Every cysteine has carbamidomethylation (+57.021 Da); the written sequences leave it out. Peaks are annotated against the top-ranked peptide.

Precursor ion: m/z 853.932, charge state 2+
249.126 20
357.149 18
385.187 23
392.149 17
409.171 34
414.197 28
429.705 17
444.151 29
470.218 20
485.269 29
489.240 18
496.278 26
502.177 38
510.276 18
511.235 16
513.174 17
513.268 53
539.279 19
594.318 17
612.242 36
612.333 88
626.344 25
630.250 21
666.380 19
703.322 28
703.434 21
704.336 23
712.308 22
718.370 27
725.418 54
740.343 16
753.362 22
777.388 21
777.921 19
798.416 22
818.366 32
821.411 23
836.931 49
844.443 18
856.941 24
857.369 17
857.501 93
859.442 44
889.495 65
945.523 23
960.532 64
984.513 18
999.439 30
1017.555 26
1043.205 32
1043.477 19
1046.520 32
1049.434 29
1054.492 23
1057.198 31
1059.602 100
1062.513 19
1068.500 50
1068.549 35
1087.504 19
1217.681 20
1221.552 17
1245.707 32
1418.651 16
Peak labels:
y7: 703.434
y9 +GE: 889.495
y10 +A: 960.532
y11 +V: 1059.602
y13 +SV: 1245.707
b8: 818.366
b4-H2O: 444.151
b6-H2O: 630.250
b9-H2O: 857.369
Sequences that fit:
1) ENAM(ox)SVVAGEVSAVVTK (0.90)
PTMs: oxidation on M4 | Formula: C71H123N19O27S | Calculated mass: 1705.8557 Da | Matched intensity: 20% | Backbone bonds with an ion: 5 of 16 | Precursor neutral mass: 1705.849 Da | Residues whose order the peaks leave open: E1-M4, S5-V6, G9-E10, V11-K17

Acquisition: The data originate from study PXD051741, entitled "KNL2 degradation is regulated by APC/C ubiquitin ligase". The sample derives from Arabidopsis thaliana. Sample details: extract: IgG bead affinity purification, in-gel tryptic digest. Digestion was done with trypsin. Recorded on maXis.